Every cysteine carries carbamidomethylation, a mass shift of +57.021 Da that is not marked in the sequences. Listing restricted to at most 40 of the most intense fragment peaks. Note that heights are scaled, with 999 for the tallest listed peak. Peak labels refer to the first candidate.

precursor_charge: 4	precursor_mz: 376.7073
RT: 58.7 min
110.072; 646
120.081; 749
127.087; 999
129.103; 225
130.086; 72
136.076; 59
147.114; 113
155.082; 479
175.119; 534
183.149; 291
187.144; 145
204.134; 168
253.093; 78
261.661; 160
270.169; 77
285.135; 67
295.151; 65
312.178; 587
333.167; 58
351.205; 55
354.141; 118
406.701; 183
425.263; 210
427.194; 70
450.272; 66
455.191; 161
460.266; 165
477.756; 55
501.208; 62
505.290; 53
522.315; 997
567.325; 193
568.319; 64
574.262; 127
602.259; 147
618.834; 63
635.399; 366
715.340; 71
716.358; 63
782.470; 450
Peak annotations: 175.119 = y1 +R, 312.178 = y2 +H, 425.263 = y3 +I, 522.315 = y4 +P, 261.661 = y4^2, 635.399 = y5 +L, 782.470 = y6 +F, 460.266 = y7^2 +H, 618.834 = y10^2 +TTD, 155.082 = b2 +GP, 295.151 = y2-NH3, 505.290 = y4-NH3, 351.205 = b4-H2O, 127.087 = a2, 253.093 = int(DH), 285.135 = int(HF), 354.141 = int(TDH), 455.191 = int(TTDH), 501.208 = int(TDHF), 110.072 = Imm-H, 120.081 = Imm-F
Putative peptide: GPITTDHFLPIHR
Probability correct: 0.99
Modified residues: none | Elemental formula: C69H106N20O18 | Error: +0.5 ppm | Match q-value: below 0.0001 | Neutral mass: 1502.800 Da | Order not shown by the fragments: G1-P2, T4-D6

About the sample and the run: Sampled organism(s): Solanum lycopersicum. Experimental condition: strain: Micro-Tom; material: stamens from 10 mm floral buds. Protease: trypsin. Tandem mass spectra were obtained on Q Exactive.